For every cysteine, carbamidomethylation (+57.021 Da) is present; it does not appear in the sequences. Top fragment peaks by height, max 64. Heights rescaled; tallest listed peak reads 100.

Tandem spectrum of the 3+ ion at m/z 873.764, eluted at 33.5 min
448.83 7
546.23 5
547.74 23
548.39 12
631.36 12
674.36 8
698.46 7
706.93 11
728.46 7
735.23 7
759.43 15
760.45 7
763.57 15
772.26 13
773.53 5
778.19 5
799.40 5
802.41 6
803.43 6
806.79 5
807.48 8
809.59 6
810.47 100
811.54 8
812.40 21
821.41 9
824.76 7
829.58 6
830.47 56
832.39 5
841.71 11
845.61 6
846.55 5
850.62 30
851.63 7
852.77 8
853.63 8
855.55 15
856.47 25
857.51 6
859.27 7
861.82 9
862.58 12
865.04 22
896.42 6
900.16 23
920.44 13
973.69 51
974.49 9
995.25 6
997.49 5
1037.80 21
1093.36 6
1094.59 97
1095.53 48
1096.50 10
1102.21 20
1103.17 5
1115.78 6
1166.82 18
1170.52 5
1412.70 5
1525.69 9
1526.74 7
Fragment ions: y5 631.36; y6 759.43; y7 896.42; y7(2+) 448.83; y8 997.49; y9 1094.59; y9(2+) 547.74; y14(2+) 850.62; y15(2+) 900.16; y16(2+) 973.69; y17(2+) 1037.80; y18(2+) 1102.21; y18(3+) 735.23; y19(2+) 1166.82; y19(3+) 778.19; b4 546.23; b5 674.36; b6 821.41; b7 920.44; b9 1170.52; b11 1412.70; b11(2+) 706.93; b12 1525.69; b12(2+) 763.57; b14(2+) 862.58; b16(2+) 995.25; y14-18(2+) 841.71; y6 isotope 760.45; y9 isotope 1095.53; b12 isotope 1526.74
Rank 1: WTEEKFVSYQNIPTHQAQAWR [high]
Modifications: none
Molecular formula: C120H171N33O34
Bond coverage: 13 of 20
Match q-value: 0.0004

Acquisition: The sample: run type: standard; material: synthetic tryptic peptide pool. Spectra were recorded on Orbitrap Fusion ETD using CID fragmentation. The fragment scans are low resolution (about ±0.5 m/z). Source: synthetic peptides.